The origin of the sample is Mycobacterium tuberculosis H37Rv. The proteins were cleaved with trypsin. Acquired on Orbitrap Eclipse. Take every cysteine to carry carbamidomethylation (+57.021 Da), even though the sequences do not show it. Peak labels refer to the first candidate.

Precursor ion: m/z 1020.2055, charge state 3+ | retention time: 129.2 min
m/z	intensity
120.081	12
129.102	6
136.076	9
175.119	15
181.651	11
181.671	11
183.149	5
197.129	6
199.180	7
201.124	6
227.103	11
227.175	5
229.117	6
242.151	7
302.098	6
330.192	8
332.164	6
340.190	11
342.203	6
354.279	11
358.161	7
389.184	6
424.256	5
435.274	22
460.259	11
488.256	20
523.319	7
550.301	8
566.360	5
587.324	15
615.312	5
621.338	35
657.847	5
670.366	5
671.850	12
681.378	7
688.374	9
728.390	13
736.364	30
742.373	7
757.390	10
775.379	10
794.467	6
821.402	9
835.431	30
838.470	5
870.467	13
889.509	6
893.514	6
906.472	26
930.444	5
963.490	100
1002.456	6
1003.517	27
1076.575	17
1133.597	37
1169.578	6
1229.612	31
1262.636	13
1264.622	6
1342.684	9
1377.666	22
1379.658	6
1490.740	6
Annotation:
imm F: 120.081
y1: 175.119
internal-IL-CO: 199.180
internal-VT: 201.124
internal-PE: 227.103
internal-IL: 227.175
internal-ID: 229.117
internal-IGA: 242.151
internal-DEG: 302.098
b3: 332.164
internal-PEI: 340.190
internal-LLD: 342.203
internal-LDE: 358.161
b4: 389.184
b5-CH4SO: 424.256
y3: 435.274
a5: 460.259
b5: 488.256
y4: 550.301
internal-PEILL: 566.360
b6: 587.324
y5: 621.338
b7-H2O: 670.366
b7: 688.374
y6: 736.364
b8-H2O: 757.390
y7: 835.431
b9-H2O: 870.467
y8: 906.472
y9: 963.490
b10: 1003.517
y10: 1076.575
y11: 1133.597
b12: 1229.612
y12: 1262.636
b13: 1342.684
y13: 1377.666
y14: 1490.740
Rank 1: LAM[+15.9949]GVVTSIDPEILLLDEGIGAVDADFLR [0.99]
Chemical formula: C136H224N32O45S | Calculated mass: 3057.5944 Da | From protein: Probable O-antigen/lipopolysaccharide transport ATP-binding protein ABC transporter RfbE (rfbE, P72047) | Measured neutral mass: 3057.595 Da